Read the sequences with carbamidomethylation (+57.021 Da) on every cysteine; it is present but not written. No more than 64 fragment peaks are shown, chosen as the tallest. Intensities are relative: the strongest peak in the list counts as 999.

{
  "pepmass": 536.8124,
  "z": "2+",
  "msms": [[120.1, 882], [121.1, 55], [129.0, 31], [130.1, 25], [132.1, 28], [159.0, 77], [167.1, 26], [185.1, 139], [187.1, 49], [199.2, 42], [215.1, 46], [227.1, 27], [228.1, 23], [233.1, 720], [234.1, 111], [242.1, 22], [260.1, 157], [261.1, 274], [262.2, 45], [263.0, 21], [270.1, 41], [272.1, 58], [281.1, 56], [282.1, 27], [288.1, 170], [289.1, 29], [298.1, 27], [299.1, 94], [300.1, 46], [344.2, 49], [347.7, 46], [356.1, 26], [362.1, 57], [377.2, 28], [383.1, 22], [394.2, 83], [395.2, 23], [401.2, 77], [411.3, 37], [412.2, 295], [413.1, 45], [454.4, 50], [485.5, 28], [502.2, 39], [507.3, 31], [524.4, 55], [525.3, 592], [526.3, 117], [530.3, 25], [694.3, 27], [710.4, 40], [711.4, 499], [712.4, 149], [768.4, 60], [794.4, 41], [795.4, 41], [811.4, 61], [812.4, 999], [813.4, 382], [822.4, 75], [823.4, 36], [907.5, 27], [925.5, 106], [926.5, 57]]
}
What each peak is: y1 at 185.1, y2 at 299.1, y3 at 412.2, y4 at 525.3, y5 at 711.4, y6 at 812.4, y7 at 925.5, b2 at 261.1, b3 at 362.1, y1-H2O at 167.1, y2-H2O at 281.1, y3-H2O at 394.2, y4-H2O at 507.3, y5-NH3 at 694.3, y6-H2O at 794.4, y6-NH3 at 795.4, y7-H2O at 907.5, b3-H2O at 344.2, b4-H2O at 530.3, a2 at 233.1, immonium W at 159.0, y3 isotope at 413.1, y4 isotope at 526.3, y5 isotope at 712.4, y6 isotope at 813.4, y7 isotope at 926.5
First choice: FLTWILNR[Label:13C(6)15N(4)]
Posterior probability: 0.99
Monoisotopic mass: 1071.6105 Da | Bonds covered: 7 of 7 | Protein match: Asparagine--tRNA ligase, cytoplasmic (NARS1, O43776) | Position in protein: 523-530 | Species: Homo sapiens | Precursor neutral mass: 1071.610 Da

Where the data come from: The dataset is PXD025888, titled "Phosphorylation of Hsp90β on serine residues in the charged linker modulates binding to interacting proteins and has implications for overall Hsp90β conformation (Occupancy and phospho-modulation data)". Organism of origin: Homo sapiens. Instrument | Orbitrap Fusion. Expect fragment mass errors of up to 0.5 m/z.